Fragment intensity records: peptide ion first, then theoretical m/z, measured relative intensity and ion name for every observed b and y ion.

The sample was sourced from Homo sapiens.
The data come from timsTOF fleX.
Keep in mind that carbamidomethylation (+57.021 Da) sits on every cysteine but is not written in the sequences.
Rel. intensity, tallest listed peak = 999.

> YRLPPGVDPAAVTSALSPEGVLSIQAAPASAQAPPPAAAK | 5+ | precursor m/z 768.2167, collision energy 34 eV
320.17 701 b(2)
326.19 500 y(7)++
360.22 96 y(4)
449.74 88 b(8)++
457.28 517 y(5)
498.27 561 b(9)++
530.31 430 b(4)
533.79 561 b(10)++
540.30 622 y(12)++
554.33 359 y(6)
569.31 482 b(11)++
588.82 377 y(13)++
618.84 464 b(12)++
624.34 500 y(14)++
651.38 999 y(7)
669.36 631 b(13)++
712.88 692 b(14)++
722.42 447 y(8)
723.89 254 y(16)++
748.40 210 b(15)++
783.45 438 b(7)
804.94 587 b(16)++
848.46 263 b(17)++
850.48 491 y(9)
880.49 614 y(19)++
898.48 210 b(8)
921.52 587 y(10)
930.02 683 y(20)++
990.02 850 b(20)++
1008.55 184 y(11)
1039.55 491 b(21)++
1066.57 272 b(10)
1071.58 508 y(23)++
1079.58 193 y(12)
1096.09 430 b(22)++
1139.61 272 b(23)++
1176.64 386 y(13)
1196.15 430 b(24)++
1236.67 79 b(12)
1260.18 464 b(25)++
1331.22 175 b(27)++
1337.72 254 b(13)

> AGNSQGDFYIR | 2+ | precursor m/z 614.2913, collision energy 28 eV
243.11 259 b(3)
288.20 144 y(2)
330.14 241 b(4)
451.27 289 y(3)
458.20 289 b(5)
598.33 205 y(4)
630.25 180 b(7)
713.36 355 y(5)
770.38 999 y(6)
777.32 277 b(8)
898.44 548 y(7)
940.38 60 b(9)
985.47 337 y(8)
1099.52 156 y(9)
1156.54 313 y(10)

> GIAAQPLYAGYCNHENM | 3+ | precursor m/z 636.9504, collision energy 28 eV
242.15 331 b(3)
313.19 515 b(4)
441.25 202 b(5)
484.17 638 y(7)++
538.30 276 b(6)
548.20 392 y(9)++
629.73 447 y(10)++
644.25 472 y(5)
651.38 288 b(7)
734.80 319 y(12)++
798.83 251 y(13)++
804.28 319 y(6)
814.45 398 b(8)
823.38 178 b(15)++
834.35 380 y(14)++
869.87 116 y(15)++
880.40 999 b(16)++
942.50 55 b(10)
967.34 172 y(7)
1024.36 159 y(8)
1095.40 306 y(9)
1258.46 135 y(10)